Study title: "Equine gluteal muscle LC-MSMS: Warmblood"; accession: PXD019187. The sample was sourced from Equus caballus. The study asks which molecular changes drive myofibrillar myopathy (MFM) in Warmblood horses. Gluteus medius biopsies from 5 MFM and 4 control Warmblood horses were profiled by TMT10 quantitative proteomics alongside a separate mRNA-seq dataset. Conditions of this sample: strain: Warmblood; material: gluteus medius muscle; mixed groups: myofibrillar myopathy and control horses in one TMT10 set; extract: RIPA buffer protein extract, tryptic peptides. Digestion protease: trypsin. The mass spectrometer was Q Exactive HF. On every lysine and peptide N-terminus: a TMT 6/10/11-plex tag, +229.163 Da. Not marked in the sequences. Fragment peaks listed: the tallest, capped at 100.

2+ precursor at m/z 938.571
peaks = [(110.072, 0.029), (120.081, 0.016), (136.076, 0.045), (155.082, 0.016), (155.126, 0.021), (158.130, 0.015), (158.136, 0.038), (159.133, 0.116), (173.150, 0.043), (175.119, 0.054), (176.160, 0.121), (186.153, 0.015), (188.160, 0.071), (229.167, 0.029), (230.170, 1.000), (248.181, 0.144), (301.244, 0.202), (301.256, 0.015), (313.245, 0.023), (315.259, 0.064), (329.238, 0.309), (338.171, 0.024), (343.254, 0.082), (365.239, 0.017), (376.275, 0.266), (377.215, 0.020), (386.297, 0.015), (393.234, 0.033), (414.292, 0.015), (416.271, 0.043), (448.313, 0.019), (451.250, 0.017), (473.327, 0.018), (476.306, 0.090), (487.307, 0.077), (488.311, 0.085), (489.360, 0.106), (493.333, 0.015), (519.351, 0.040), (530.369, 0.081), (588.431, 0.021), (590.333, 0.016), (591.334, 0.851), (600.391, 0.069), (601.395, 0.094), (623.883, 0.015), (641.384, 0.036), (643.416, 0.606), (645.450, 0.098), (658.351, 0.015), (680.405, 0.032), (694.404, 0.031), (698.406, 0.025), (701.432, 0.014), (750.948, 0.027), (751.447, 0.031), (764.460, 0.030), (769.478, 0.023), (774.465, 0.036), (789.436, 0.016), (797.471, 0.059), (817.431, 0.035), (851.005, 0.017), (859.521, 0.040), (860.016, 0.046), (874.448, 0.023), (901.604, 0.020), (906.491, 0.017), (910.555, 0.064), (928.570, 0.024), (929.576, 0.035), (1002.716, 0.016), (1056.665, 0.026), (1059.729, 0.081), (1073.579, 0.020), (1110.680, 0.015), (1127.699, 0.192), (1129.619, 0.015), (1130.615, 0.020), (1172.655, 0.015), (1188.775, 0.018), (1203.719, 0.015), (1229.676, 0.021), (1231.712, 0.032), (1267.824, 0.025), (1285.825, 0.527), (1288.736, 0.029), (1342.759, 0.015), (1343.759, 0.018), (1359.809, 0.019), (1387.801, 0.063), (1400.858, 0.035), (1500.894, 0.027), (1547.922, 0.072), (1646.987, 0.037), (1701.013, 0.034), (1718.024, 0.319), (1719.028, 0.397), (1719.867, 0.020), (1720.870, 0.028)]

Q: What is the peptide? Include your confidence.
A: VFDPEGKGVLK
Confidence in the match: 99%

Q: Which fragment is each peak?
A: immonium F 120.081 | cleaved tag 230.170 | a1 301.244 | b1 329.238 | y1 376.275 | a2 448.313 | b2 476.306 | y2 489.360 | y6++ 530.369 | y3 588.431 | b3 591.334 | int PEGK 641.384 | y8++ 643.416 | y4 645.450 | b9++ 694.404 | int PEGKG 698.406 | b10++ 750.948 | b10++ M+1 751.447 | y10++ 774.465 | a5 789.436 | int PEGKGV 797.471 | b5 817.431 | b6 874.448 | parent-H2O++ 929.576 | y5 1002.716 | y6 1059.729 | y7 1188.775 | a7 1203.719 | b7 1231.712 | y8-H2O 1267.824 | y8 1285.825 | b8 1288.736 | a9 1359.809 | b9 1387.801 | y9 1400.858 | b10 1500.894 | y10 1547.922

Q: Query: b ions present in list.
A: b1, b2, b3, b5, b6, b7, b8, b9 and b10.

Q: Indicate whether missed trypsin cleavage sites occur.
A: The enzyme failed to cut after K7, giving a count of 1.

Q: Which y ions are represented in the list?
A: y1, y2, y3, y4, y5, y6, y7, y8, y9 and y10.